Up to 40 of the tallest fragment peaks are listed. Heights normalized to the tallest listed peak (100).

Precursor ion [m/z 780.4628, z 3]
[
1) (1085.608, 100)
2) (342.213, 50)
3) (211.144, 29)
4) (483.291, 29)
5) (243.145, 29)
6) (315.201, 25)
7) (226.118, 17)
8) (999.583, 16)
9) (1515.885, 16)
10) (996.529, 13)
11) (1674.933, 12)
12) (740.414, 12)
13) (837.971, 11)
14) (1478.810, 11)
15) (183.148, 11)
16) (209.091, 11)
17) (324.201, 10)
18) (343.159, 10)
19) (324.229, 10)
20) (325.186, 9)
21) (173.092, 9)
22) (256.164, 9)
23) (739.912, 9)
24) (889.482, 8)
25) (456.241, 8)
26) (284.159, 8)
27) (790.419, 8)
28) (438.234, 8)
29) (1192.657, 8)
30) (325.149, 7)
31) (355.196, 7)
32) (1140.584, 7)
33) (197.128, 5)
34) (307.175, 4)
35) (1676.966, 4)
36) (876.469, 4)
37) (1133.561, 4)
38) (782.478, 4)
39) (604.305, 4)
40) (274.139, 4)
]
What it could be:
  NKVPIIPVPLKDQDSLVPAPAK 0.90
Elemental formula: C108H183N27O30 | Explained intensity: 55% | Cleavages seen: 8 of 21 | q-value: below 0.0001 | Order not fixed by the main ion series: N1-K2, P4-I6, P7-V8, P9-K11, D12-D14, S15-V17, P18-A19, P20-K22
Matched peaks:
315.201 y3+ +PAK
483.291 y5+ +PA
782.478 y8+ +SLV
1140.584 y11+ +DQD
1478.810 y14+ +PLK
739.912 y14++
1674.933 y16+ +PV
837.971 y16++
999.583 y19++ +PII
243.145 b2+ +NK
342.213 b3+ +V
226.118 b2-NH3+
324.201 b3-H2O+
325.186 b3-NH3+
183.148 internal PI-CO
197.128 internal VP
211.144 internal PI
324.229 internal PII
740.414 y14++ iso1

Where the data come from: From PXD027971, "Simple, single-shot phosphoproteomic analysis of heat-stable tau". Species listed for the study: Macaca mulatta and Rattus norvegicus. Sample conditions: material: dorsolateral prefrontal cortex; time: 19.5 years of age; age group: aged, low tau phosphorylation; extract: heat-stable fraction, total lysate (unenriched). Proteolysis: trypsin. Acquisition instrument: Q Exactive.